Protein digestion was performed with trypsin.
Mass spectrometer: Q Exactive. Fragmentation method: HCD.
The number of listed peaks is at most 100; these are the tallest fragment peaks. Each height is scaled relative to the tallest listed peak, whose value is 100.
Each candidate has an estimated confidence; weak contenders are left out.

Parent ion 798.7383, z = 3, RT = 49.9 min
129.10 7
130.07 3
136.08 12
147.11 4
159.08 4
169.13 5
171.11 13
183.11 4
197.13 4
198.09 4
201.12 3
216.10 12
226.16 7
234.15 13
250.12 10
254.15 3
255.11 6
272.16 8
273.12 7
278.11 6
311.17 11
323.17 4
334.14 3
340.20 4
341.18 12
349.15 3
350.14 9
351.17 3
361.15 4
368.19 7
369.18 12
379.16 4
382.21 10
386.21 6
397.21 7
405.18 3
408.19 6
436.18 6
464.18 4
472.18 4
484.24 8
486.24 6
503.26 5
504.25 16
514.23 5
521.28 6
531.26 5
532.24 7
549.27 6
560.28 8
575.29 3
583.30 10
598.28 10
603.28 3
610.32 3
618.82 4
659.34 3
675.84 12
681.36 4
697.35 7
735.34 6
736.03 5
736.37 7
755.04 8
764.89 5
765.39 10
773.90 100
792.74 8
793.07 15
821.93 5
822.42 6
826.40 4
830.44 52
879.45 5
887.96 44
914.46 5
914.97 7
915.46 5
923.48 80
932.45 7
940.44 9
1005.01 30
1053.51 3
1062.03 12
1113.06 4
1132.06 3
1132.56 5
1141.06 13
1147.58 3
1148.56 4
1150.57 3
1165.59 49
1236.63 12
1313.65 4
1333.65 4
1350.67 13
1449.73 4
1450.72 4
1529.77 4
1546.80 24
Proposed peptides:
  IGTNYADLPVNAPKNEVNSYSK (0.99)
PTMs: none | Elemental formula: C105H164N28O36 | Precursor error: +2.8 ppm | Intensity explained: 84% | Cleavages seen: 20 of 21 | Order not shown by the fragments: P13-K14
Marked peaks:
- 147.11: y1
- 234.15: y2
- 397.21: y3
- 484.24: y4
- 598.28: y5
- 697.35: y6
- 826.40: y7
- 940.44: y8
- 1165.59: y10
- 583.30: y10^2
- 1236.63: y11
- 618.82: y11^2
- 1350.67: y12
- 675.84: y12^2
- 1449.73: y13
- 1546.80: y14
- 773.90: y14^2
- 830.44: y15^2
- 887.96: y16^2
- 923.48: y17^2
- 1005.01: y18^2
- 1062.03: y19^2
- 1141.06: y21^2
- 171.11: b2
- 272.16: b3
- 386.21: b4
- 549.27: b5
- 735.34: b7
- 129.10: y1-18
- 1147.58: y10-18
- 1148.56: y10-17
- 1333.65: y12-17
- 1529.77: y14-17
- 764.89: y14-18^2
- 765.39: y14-17^2
- 821.93: y15-17^2
- 879.45: y16-17^2
- 914.46: y17-18^2
- 914.97: y17-17^2
- 1053.51: y19-17^2
- 1132.06: y21-18^2
- 1132.56: y21-17^2
- 254.15: b3-18
- 368.19: b4-18
- 369.18: b4-17
- 531.26: b5-18
- 532.24: b5-17
- 603.28: b6-17
- 521.28: a5
- 792.74: precursor-18^3
- 793.07: precursor-17^3
- 159.08: internal GT
- 169.13: internal PV-28
- 197.13: internal PV
- 198.09: internal TN-18
- 216.10: internal TN
- 226.16: internal PK
- 250.12: internal NY-28
- 255.11: internal GTN-18
- 273.12: internal GTN
- 278.11: internal NY
- 311.17: internal PVN
- 340.20: internal PKN
- 349.15: internal NYA
- 350.14: internal YAD
- 361.15: internal TNY-18
- 379.16: internal TNY
- 382.21: internal PVNA
- 436.18: internal GTNY
- 136.08: Y immonium